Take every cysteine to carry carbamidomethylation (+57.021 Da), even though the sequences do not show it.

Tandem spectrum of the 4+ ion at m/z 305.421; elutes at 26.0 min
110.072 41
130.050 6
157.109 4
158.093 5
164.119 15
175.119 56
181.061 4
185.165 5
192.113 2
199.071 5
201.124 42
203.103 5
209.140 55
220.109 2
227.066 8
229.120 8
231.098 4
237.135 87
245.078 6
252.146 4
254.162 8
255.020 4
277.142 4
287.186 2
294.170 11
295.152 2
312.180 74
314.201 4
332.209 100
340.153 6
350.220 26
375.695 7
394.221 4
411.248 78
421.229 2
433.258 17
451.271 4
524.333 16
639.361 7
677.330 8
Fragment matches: y1 +R at 175.119, y2 +H at 312.180, y3 +V at 411.248, y4 +I at 524.333, y5 +D at 639.361, b2 +HV at 237.135, b3 +L at 350.220, b4 +T at 451.271, y1-H2O at 157.109, y1-NH3 at 158.093, y2-H2O at 294.170, y2-NH3 at 295.152, y3-NH3 at 394.221, b3-H2O at 332.209, b4-H2O at 433.258, b6-H2O at 677.330, a2 at 209.140, int(DI-CO) at 201.124, int(TE-CO) at 203.103, int(ED-H2O) at 227.066, int(DI) at 229.120, int(TE) at 231.098, int(ED) at 245.078, imm H at 110.072
Leading candidate: HVLTEDIVHR
How sure: very strong, 99%
Runners-up: n/a
Modifications: none
Formula: C53H87N17O16
Explained intensity: 89%
Protein: PRELI domain-containing protein 1, mitochondrial (PRELID1, Q9Y255)
Position in protein: 33-42
Taxon: Homo sapiens
Observed mass: 1217.655 Da
Residues whose order the peaks leave open: H1-V2

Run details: The origin of the sample is Homo sapiens. The digest was prepared with trypsin. Fragmented using HCD.